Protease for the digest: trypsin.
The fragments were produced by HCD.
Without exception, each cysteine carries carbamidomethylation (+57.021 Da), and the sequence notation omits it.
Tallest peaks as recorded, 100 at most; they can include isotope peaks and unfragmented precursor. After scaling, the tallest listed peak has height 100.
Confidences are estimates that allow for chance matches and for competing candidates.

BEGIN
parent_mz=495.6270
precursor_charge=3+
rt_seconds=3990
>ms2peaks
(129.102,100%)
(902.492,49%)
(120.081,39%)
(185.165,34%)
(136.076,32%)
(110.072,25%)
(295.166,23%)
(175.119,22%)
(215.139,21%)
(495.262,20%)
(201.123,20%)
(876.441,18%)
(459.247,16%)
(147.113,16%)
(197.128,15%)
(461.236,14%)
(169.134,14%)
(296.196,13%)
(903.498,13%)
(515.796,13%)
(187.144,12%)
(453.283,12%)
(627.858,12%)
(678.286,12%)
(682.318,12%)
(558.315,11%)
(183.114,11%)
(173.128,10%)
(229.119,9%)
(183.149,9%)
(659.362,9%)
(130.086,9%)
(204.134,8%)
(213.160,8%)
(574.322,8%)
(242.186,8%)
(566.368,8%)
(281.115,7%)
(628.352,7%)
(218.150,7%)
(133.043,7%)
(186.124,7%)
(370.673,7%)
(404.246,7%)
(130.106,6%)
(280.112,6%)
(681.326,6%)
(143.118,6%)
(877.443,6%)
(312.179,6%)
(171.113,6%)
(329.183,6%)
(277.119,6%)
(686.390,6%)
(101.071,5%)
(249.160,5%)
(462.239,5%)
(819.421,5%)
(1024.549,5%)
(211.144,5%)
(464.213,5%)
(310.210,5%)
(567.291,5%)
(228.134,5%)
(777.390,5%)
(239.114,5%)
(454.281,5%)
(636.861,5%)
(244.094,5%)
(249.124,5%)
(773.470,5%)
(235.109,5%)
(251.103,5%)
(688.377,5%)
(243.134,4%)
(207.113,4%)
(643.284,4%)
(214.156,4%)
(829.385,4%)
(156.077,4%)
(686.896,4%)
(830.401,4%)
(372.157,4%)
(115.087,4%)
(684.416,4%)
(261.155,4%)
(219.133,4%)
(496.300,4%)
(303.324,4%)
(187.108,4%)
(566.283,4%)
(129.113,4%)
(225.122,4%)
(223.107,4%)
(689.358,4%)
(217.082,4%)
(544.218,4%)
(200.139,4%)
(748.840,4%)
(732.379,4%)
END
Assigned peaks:
- 147.11: y1+
- 204.13: y2+
- 404.25: y4+
- 902.49: y9+
- 515.80: y10++
- 636.86: y12++
- 686.39: y13++
- 213.16: b2+
- 129.10: y1-H2O+
- 130.09: y1-NH3+
- 186.12: y2-H2O+
- 187.11: y2-NH3+
- 627.86: y12-H2O++
- 185.17: a2+
- 130.11: y1-H2O+ isotope
- 686.90: y13++ isotope
- 903.50: y9+ isotope
Possible sequences: {"IVELKPNTSVSLGK": 0.99}
Modified residues: none | Elemental formula: C66H117N17O21 | Calculated monoisotopic mass: 1483.8610 Da | Mass error: -1.2 ppm | Share of listed intensity explained: 30% | Backbone bonds with an ion: 7 of 13 | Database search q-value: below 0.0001 | Precursor neutral mass: 1483.859 Da